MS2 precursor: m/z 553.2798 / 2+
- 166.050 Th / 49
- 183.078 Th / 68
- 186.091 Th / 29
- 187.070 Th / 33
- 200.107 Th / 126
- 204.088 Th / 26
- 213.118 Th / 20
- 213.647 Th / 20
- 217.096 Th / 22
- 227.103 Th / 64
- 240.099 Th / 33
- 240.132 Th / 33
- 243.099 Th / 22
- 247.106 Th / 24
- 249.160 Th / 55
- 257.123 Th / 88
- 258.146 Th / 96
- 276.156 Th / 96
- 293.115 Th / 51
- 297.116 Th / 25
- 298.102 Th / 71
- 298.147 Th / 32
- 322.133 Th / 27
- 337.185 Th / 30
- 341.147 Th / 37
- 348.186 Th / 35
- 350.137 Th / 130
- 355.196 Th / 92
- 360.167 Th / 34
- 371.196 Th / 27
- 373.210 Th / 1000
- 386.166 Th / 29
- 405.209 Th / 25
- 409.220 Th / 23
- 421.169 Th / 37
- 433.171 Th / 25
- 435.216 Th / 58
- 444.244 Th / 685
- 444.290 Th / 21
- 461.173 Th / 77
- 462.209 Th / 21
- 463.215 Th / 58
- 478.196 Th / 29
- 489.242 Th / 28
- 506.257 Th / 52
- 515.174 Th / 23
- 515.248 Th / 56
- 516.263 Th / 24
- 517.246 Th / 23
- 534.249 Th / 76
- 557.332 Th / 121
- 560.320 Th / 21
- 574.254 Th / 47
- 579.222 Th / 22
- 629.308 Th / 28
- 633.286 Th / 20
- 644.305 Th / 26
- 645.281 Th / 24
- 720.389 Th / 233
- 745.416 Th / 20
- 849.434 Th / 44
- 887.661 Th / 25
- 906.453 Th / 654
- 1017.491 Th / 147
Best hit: AQGEYIAPEK
Conf.: very high
Lower-ranked matches: none close
Mods: none; Molecular formula: C49H76N12O17; Monoisotopic mass: 1104.5451 Da; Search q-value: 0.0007; Precursor neutral mass: 1104.545 Da; Specificity: one end was not made by the enzyme
Peak annotations:
276.16	y2
373.21	y3
444.24	y4
557.33	y5
720.39	y6
849.43	y7
906.45	y8
200.11	b2
257.12	b3
386.17	b4
258.15	y2-H2O
355.20	y3-H2O
1017.49	y9-NH3
183.08	b2-NH3
240.10	b3-NH3
644.31	b6-H2O
645.28	b6-NH3
187.07	internal-GE
227.10	internal-PE
293.12	internal-EY
350.14	internal-GEY
463.22	internal-GEYI

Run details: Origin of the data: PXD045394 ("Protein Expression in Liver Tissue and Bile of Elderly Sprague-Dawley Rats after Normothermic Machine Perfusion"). Origin (species): Rattus norvegicus. Sample conditions: strain: Sprague-Dawley; material: liver tissue. The protein sample was treated with trypsin for digestion. Measurements were performed with impact II as the instrument.